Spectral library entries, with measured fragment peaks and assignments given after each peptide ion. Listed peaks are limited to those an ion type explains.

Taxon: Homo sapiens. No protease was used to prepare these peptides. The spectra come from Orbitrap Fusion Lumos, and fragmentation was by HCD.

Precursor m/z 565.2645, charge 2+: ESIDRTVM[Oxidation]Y
136.076 | 35 immonium Y,
182.081 | 33 y1,
189.087 | 18 a2,
199.072 | 16 b2-H2O,
217.082 | 13 b2,
247.109 | 6 internal-VM[Oxidation],
265.118 | 33 y2-CH4SO,
311.106 | 8 y2-H2O,
329.117 | 48 y2,
342.670 | 7 b6-H2O^2+,
533.264 | 22 prec-CH4SO^2+,
583.284 | 12 b5-H2O,
601.295 | 6 b5,
684.332 | 34 b6-H2O,
702.344 | 13 b6,
736.360 | 13 y6-CH4SO,
783.401 | 100 b7-H2O,
800.360 | 43 y6,
849.448 | 13 y7-CH4SO,
884.448 | 15 b8-CH4SO,
913.445 | 36 y7,
930.436 | 43 b8-H2O,
948.446 | 19 b8,
1000.477 | 12 y8
Confidence: 0.99